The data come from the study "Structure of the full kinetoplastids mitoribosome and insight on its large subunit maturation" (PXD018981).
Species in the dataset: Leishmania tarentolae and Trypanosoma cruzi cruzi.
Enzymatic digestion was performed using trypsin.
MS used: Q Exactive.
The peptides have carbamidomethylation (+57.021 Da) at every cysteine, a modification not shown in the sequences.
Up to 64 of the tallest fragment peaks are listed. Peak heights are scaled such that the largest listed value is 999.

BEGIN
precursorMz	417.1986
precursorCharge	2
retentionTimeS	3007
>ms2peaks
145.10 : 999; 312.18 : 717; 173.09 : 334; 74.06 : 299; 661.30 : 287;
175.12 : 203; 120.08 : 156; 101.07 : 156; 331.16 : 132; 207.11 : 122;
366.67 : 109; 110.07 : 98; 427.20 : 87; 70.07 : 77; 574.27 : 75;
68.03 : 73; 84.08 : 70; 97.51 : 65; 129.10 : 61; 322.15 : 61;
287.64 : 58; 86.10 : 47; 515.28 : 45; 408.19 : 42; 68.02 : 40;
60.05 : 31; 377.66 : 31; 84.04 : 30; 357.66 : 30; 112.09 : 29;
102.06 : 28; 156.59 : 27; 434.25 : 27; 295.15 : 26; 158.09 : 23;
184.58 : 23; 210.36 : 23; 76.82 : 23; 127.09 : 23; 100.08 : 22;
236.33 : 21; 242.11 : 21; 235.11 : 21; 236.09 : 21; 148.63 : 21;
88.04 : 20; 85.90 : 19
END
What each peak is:
| m/z | ion |
|---|---|
| 175.12 | y1 +R |
| 312.18 | y2 +H |
| 427.20 | y3 +D |
| 574.27 | y4 +F |
| 287.64 | y4²⁺ |
| 661.30 | y5 +S |
| 331.16 | y5²⁺ |
| 366.67 | y6²⁺ +A |
| 173.09 | b2 +TA |
| 158.09 | y1-NH3 |
| 295.15 | y2-NH3 |
| 322.15 | y5-H2O²⁺ |
| 357.66 | y6-H2O²⁺ |
| 242.11 | b3-H2O |
| 74.06 | a1 |
| 145.10 | a2 |
| 408.19 | p-H2O²⁺ |
| 207.11 | int(SF-CO) |
| 235.11 | int(SF) |
| 60.05 | immonium S |
| 88.04 | immonium D |
| 110.07 | immonium H |
| 112.09 | immonium R-NH3 |
| 120.08 | immonium F |
Suggested sequence: TASFDHR
Assignment confidence: 99%
Also possible: none close
Error: -0.1 ppm
Intensity explained: 80%
Backbone bonds with an ion: 6 of 6
Neutral mass: 832.383 Da
Peptide ends: one end was not made by the enzyme
Order not shown by the fragments: none